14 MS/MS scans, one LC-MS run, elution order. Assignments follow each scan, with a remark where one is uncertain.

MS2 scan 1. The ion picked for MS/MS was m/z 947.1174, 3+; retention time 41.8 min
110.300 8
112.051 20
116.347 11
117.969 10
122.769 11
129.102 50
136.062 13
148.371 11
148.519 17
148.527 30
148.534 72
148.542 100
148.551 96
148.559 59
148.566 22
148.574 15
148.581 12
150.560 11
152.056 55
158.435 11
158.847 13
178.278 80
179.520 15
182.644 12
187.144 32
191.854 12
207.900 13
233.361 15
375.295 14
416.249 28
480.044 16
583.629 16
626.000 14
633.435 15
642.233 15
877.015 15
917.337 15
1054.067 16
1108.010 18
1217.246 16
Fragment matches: none
Sequence: not identified

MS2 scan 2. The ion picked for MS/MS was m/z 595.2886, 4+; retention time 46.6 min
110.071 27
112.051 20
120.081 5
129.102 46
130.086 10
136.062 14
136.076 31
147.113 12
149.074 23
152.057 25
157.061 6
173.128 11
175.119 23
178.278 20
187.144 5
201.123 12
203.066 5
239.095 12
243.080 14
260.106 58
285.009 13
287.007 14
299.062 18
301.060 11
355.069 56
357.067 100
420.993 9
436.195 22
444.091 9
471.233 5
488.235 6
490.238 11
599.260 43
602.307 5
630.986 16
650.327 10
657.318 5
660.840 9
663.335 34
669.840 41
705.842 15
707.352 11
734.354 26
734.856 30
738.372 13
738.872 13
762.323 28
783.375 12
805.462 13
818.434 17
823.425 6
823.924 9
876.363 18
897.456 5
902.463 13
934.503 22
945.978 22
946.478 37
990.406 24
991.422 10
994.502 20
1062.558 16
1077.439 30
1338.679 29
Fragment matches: b2 (260.106); y12^2+ (669.840); y18^2+ isotope (946.478); y19^3+ (663.335); y12 (1338.679); imm H (110.071); y1 (175.119); y18^2+ (945.978); y19^2+ (994.502); y7 (818.434); y18^3+ (630.986); b2-17 (243.080); y13^2+ isotope (738.872); y13^2+ (738.372); y17^2+ (902.463); y15^2+ isotope (823.924); y12-18^2+ (660.840); y15^2+ (823.425)
Sequence: MQMPSSAGLHPTGHQSKEELGR, 0.90

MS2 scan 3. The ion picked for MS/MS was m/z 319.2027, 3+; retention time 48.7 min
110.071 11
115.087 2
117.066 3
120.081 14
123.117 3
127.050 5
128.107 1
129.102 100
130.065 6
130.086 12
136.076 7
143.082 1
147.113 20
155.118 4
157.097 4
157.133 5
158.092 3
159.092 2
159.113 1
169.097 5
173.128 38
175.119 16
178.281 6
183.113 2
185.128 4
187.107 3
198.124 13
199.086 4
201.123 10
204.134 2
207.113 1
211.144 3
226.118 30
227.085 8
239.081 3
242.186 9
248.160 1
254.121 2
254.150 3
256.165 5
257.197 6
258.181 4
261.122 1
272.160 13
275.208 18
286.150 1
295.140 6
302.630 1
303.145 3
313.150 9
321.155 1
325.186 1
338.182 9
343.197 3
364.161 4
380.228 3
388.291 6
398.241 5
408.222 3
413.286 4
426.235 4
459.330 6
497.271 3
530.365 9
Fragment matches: none
Sequence: unassigned

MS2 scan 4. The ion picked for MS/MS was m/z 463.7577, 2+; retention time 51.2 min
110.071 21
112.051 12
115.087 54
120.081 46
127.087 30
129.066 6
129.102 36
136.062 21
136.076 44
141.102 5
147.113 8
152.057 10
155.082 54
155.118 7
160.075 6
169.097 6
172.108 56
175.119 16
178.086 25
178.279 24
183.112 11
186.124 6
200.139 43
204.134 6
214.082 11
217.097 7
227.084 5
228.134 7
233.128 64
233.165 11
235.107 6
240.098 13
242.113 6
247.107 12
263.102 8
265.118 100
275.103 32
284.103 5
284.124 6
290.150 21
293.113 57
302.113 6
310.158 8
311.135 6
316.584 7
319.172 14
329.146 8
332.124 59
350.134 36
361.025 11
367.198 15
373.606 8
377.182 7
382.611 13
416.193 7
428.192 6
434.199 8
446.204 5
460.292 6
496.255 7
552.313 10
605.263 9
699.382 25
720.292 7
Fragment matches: imm F (120.081); imm Y (136.076); a2 (200.139); y1-18 (129.102); y6 (699.382); y3 (367.198); y5 (552.313); y1 (147.113); b2 (228.134); y2-18 (186.124); y2 (204.134)
Sequence: NLFGKYGK, 0.80

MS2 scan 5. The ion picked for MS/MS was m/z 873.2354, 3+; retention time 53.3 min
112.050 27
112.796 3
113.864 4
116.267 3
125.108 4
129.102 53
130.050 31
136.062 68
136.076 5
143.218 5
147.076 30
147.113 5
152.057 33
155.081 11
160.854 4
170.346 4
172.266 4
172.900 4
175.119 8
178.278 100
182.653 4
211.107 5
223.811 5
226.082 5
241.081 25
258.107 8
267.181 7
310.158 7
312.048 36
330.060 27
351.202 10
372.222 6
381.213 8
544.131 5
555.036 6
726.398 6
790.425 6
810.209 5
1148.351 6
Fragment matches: none
Sequence: no confident match

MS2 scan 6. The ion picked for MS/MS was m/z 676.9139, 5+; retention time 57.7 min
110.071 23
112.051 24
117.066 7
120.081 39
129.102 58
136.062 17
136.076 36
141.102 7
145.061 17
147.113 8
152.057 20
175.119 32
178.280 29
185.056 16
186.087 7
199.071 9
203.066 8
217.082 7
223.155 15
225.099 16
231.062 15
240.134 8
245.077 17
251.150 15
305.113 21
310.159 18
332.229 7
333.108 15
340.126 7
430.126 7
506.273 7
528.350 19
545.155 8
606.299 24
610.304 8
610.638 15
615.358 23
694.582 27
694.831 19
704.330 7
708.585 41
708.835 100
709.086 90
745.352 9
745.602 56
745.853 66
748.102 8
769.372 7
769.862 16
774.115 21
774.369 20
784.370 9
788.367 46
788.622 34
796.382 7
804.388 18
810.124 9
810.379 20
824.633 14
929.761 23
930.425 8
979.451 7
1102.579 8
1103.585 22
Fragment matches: none
Sequence: none found

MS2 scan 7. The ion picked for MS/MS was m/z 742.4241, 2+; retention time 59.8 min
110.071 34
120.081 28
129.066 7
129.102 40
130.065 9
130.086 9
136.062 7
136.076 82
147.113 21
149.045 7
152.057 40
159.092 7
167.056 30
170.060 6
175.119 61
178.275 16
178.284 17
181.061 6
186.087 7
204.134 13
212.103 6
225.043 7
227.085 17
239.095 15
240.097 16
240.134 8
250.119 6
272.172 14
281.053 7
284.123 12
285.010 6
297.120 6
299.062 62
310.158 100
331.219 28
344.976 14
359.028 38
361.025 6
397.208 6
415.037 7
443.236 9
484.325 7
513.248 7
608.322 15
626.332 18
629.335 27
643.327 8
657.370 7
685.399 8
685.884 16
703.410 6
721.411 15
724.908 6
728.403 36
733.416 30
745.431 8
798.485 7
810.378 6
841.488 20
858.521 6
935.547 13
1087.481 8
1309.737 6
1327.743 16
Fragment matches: none
Sequence: no reliable match

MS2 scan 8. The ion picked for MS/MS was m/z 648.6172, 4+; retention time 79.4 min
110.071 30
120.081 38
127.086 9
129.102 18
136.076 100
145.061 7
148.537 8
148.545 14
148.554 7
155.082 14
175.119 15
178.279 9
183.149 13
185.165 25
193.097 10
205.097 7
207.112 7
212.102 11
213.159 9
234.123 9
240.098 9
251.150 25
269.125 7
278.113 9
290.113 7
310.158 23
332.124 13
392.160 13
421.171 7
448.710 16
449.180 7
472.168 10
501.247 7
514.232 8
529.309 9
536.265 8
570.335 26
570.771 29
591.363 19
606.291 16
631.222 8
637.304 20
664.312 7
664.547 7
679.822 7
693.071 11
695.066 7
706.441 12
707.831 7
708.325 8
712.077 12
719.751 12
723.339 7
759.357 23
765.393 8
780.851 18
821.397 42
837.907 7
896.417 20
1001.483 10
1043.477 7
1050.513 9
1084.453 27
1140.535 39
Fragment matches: none
Sequence: no confident match

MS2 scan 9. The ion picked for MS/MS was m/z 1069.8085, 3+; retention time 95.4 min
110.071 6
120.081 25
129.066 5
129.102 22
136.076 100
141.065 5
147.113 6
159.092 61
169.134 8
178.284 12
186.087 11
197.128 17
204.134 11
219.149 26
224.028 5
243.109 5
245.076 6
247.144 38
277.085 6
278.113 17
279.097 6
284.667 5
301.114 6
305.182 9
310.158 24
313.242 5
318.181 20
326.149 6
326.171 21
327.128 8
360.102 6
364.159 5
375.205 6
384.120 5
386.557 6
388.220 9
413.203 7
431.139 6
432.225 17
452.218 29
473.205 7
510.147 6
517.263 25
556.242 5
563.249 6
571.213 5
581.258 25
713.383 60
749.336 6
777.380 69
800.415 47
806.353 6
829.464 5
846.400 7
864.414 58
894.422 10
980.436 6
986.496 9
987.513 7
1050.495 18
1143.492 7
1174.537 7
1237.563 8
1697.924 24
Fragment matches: imm Y (136.076); y7 (777.380); imm W (159.092); y7-64 (713.383); y8 (864.414); y8-64 (800.415); b2 (247.144); y4 (452.218); a2 (219.149); y5-64 (517.263); y5 (581.258); imm F (120.081); y1-18 (129.102); int. PVE (326.171); b3 (318.181); y9 (1050.495); int. PV (197.128); int. NY (278.113); y2 (204.134); int. GQ (186.087); y4-64 (388.220); y9-64 (986.496); y3 (305.182); int. PV-28 (169.134); b10 (1143.492); y8-18 (846.400); int. PVEM[Oxidation] (473.205); int. SPVE (413.203); y5-18 (563.249); int. DE (245.076); y1 (147.113); int. DEDA (431.139); int. GQD (301.114); int. DED (360.102); int. EM[Oxidation] (277.085); b9 (980.436)
Sequence: VFAWGM[Oxidation]GTNYQLGTGQDEDAWSPVEM[Oxidation]TGK, 0.90

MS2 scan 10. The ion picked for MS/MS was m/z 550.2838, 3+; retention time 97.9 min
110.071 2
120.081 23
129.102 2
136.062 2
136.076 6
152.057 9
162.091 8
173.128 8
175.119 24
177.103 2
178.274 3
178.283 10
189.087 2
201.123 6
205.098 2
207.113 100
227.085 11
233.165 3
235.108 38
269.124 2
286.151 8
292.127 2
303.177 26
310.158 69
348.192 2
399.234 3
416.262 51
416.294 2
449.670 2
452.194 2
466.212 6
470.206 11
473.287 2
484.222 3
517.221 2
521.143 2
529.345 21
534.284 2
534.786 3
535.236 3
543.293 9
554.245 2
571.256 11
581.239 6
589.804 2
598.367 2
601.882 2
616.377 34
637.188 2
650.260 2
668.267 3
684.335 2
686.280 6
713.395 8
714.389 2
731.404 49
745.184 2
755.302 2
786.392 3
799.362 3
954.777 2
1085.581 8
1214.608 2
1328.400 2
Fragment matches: y3 (416.262); y6 (731.404); y2 (303.177); y1 (175.119); imm F (120.081); b4 (571.256); y2-17 (286.151); y6-18 (713.395); imm Y (136.076); y3-17 (399.234); int. FSL (348.192)
Sequence: FPYYFSLTVDLQR, 0.90; else LVASMDDSVDSLLQR, 0.10
More than one peptide fits the precursor and some of the fragments.

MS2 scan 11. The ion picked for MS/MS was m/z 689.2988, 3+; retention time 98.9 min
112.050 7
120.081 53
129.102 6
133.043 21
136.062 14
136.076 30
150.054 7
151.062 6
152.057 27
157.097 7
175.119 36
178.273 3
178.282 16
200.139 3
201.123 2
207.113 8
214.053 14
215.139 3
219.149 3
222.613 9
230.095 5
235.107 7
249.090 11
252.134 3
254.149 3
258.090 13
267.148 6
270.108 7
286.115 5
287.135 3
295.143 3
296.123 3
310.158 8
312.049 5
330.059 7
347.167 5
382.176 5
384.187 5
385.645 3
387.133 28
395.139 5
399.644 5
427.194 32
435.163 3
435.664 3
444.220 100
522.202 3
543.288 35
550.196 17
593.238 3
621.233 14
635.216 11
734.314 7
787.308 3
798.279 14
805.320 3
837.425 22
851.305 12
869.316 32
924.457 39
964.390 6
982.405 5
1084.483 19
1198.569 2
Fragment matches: y4 (444.220); imm F (120.081); y8 (924.457); y1 (175.119); y5 (543.288); y4-17 (427.194); b7 (869.316); imm Y (136.076); int. PC[Carbamidomethyl]E (387.133); y7 (837.425); imm C(cam) (133.043); y9 (1084.483); int. PC[Carbamidomethyl]EY (550.196); int. PC[Carbamidomethyl]EYA (621.233); b6 (798.279); int. PC[Carbamidomethyl] (258.090); b7-18 (851.305); b5 (635.216); b2 (249.090); y4^2+ (222.613); int. YA-28 (207.113); int. PC[Carbamidomethyl]EYAL (734.314); int. YA (235.107); int. PGD (270.108); int. FF-28 (267.148); b8-18 (964.390); b8 (982.405); int. SFF (382.176); int. PC[Carbamidomethyl]-28 (230.095); int. C[Carbamidomethyl]SF (395.139); y3 (347.167); b7-64 (805.320); int. FF (295.143); int. VPG (254.149)
Sequence: TM[Oxidation]PC[Carbamidomethyl]EYALC[Carbamidomethyl]SFFVPGDR, 0.99

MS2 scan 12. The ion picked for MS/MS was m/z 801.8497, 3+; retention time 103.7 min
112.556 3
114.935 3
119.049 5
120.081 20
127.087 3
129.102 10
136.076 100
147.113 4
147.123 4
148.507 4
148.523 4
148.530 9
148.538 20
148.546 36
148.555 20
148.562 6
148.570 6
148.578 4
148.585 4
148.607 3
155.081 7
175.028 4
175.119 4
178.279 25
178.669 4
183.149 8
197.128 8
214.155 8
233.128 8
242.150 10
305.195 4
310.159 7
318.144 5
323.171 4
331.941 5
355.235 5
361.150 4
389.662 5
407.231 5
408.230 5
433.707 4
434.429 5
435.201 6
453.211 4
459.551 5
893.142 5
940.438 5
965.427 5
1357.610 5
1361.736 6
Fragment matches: none
Sequence: not identified

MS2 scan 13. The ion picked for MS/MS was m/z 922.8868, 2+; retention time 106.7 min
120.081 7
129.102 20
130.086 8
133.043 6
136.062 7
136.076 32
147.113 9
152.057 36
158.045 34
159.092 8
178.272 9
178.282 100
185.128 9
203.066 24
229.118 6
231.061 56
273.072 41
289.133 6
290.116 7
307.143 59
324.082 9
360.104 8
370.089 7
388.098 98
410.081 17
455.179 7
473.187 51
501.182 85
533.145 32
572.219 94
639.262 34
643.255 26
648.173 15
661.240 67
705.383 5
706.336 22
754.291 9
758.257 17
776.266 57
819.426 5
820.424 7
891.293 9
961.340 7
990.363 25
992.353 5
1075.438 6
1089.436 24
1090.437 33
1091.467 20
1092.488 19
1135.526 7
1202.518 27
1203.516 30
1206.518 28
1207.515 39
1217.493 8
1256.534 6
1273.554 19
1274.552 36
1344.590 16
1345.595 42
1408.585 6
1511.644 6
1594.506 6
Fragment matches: none
Sequence: no reliable match

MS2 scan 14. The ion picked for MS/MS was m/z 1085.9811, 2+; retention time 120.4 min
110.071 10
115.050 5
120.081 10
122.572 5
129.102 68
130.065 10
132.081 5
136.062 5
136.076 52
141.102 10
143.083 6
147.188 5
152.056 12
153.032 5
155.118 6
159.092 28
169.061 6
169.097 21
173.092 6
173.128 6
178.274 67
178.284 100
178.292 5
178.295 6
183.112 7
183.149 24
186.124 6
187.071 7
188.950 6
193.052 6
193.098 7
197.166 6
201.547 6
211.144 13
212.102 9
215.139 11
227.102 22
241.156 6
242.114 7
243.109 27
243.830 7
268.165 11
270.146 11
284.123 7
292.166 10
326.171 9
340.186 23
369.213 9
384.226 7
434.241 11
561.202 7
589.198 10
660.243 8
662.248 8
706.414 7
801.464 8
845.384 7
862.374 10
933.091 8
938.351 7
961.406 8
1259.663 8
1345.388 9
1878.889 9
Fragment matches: none
Sequence: unassigned

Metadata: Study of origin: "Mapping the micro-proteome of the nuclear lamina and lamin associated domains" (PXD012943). Origin (species): Mus musculus. Nuclei isolated, lysed in urea, trypsin digested, biotinylated peptides enriched with anti-biotin antibody (BioSITe), C18 desalted; nanoLC-MS/MS on Orbitrap Fusion Lumos, 95 min gradient, HCD. Protease for the digest: trypsin. The technique used to fragment the peptides was HCD.